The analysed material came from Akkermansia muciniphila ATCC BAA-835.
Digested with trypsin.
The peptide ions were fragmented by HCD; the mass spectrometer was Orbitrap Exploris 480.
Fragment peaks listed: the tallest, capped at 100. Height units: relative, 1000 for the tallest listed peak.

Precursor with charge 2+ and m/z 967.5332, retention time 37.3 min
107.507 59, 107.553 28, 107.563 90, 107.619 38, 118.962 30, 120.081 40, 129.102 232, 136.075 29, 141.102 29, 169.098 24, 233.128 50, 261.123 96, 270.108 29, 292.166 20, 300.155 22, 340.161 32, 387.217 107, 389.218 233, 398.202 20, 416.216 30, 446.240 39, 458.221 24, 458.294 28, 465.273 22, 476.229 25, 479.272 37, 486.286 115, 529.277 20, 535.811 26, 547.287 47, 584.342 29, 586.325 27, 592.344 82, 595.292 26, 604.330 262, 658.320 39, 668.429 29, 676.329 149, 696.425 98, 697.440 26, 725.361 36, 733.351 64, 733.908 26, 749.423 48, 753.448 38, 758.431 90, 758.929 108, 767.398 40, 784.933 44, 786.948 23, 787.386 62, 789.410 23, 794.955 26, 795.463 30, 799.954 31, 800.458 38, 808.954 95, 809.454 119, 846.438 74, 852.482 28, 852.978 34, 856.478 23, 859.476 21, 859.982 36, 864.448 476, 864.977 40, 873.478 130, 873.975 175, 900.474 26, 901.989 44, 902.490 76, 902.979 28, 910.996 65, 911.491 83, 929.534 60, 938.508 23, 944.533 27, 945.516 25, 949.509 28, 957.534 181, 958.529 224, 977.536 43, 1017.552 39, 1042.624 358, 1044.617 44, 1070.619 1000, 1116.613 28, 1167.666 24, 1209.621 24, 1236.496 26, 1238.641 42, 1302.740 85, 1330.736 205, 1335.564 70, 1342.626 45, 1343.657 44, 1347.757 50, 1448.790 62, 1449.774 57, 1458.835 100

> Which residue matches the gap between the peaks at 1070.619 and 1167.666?
The gap amounts to 97.047; the matching residue is proline (P) at residue mass 97.053.

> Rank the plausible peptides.
* MVRVPIGGFLPYKGTEGL (very high)

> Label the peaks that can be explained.
y(5): 476.229
y(6): 604.330
y(7): 767.398
y(8): 864.448
y(9): 977.536
y(12): 1238.641
y(14): 1448.790
y(16)++: 852.482
b(3): 387.217
b(4): 486.286
b(6): 696.425
b(7): 753.448
b(9): 957.534
b(9)++: 479.272
b(10): 1070.619
b(10)++: 535.811
b(11): 1167.666
b(11)++: 584.342
b(12): 1330.736
b(13): 1458.835
b(14)++: 758.431
b(15)++: 808.954
b(16)++: 873.478
b(17)++: 901.989
y(3)-H2O: 300.155
y(5)-H2O: 458.221
y(6)-H2O: 586.325
y(8)-H2O: 846.438
b(14)-H2O++: 749.423
b(15)-H2O++: 799.954
b(16)-NH3++: 864.977
a(4): 458.294
a(6): 668.429
a(10): 1042.624
a(12): 1302.740
precursor-H2O++: 958.529
int PY-CO: 233.128
int PY: 261.123
int YK: 292.166
int PYK: 389.218
int KGTE: 416.216
int PYKG: 446.240
int PYKGT: 547.287
int PYKGTE: 676.329
immonium F: 120.081
immonium Y: 136.075
b(14)++ 13C: 758.929
b(15)-H2O++ 13C: 800.458
b(15)++ 13C: 809.454
y(16)++ 13C: 852.978
b(16)++ 13C: 873.975
b(17)++ 13C: 902.490

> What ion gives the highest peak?
m/z 1070.619: b(10), the first 10 residues (MVRVPIGGFL), charge 1+.

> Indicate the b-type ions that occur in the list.
b3, b4, b6, b7, b9, b10, b11, b12, b13, b14, b15, b16 and b17.

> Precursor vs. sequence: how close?
The theoretical value, m/z 967.5320, yields a relative error of +1.2 ppm.